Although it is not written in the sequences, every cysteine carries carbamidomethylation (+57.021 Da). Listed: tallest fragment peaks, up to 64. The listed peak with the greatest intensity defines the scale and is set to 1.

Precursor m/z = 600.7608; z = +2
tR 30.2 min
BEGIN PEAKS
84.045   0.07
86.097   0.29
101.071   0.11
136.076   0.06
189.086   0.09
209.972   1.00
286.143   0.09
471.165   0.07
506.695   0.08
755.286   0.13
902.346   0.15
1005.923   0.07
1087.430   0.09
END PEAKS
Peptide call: IGQFSCDMSR [fairly confident]
PTMs: only the fixed ones
Formula: C48H77N15O17S2
Calculated monoisotopic mass: 1199.5063 Da
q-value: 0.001
Protein match: Beta-hexosaminidase subunit A2 (hexa2, Q54SC9)
Taxon: Dictyostelium discoideum
Observed mass: 1199.507 Da
Peaks accounted for: {"86.097": "imm. L/I", "902.346": "y7", "755.286": "y6", "101.071": "imm. Q", "1087.430": "y9", "506.695": "y8-18(2+)", "84.045": "imm. Q-17"}

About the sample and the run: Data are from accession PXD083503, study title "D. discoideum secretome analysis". Source organism: Dictyostelium discoideum. The sample: material: culture supernatant (secretome); treatment: starvation; time: 6 h; medium: phosphate buffer-sorbitol with 100 µM CaCl2. Protease for the digest: trypsin. Spectrometer: Q Exactive.